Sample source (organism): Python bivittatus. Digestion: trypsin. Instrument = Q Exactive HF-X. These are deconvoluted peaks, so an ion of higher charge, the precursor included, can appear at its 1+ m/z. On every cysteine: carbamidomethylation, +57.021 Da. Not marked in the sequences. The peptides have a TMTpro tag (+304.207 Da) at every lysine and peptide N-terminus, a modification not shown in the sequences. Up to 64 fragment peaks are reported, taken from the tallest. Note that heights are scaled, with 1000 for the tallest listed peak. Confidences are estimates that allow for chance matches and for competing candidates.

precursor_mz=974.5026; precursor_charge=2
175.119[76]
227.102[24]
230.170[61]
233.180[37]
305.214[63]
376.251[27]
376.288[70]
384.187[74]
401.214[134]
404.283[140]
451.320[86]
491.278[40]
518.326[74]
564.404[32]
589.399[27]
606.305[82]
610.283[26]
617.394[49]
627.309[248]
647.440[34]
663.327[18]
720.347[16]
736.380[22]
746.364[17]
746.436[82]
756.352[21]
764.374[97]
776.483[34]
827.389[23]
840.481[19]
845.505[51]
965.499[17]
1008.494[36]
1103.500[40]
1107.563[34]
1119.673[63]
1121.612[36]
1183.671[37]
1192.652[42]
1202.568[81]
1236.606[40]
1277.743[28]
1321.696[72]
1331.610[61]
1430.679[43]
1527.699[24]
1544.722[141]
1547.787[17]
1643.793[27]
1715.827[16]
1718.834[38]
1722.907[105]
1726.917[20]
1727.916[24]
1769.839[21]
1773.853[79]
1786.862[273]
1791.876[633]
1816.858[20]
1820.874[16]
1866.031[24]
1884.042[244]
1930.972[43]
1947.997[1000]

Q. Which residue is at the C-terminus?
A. It is arginine (R).

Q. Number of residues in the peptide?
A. Its length is 14 residues.

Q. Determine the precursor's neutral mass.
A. The neutral mass is 1946.991 Da, from (m/z − 1.00728) × 2.

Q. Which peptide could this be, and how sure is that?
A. VNVEVEFAEPEPER (confidence 99%)

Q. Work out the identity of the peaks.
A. 175.119 is y1, 305.214 is tag ion, 376.288 is a1, 384.187 is y3-NH3, 401.214 is y3, 404.283 is b1, 518.326 is b2, 589.399 is a3, 610.283 is y5-NH3, 617.394 is b3, 627.309 is y5, 746.436 is b4, 756.352 is y6, 827.389 is y7, 845.505 is b5, 965.499 is parent-H2O^2, 1103.500 is y9, 1121.612 is b7, 1192.652 is b8, 1202.568 is y10, 1321.696 is b9, 1331.610 is y11, 1430.679 is y12, 1527.699 is y13-NH3, 1544.722 is y13, 1547.787 is b11, 1947.997 is parent

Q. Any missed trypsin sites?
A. None present.

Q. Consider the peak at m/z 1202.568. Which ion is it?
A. Ion: y10. m/z: 1202.568. Corresponds to the last 10 residues (VEFAEPEPER), charge 1+.

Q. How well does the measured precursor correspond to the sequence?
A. Error -0.2 ppm vs. calculated m/z 974.5028.

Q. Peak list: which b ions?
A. b1, b2, b3, b4, b5, b7, b8, b9 and b11.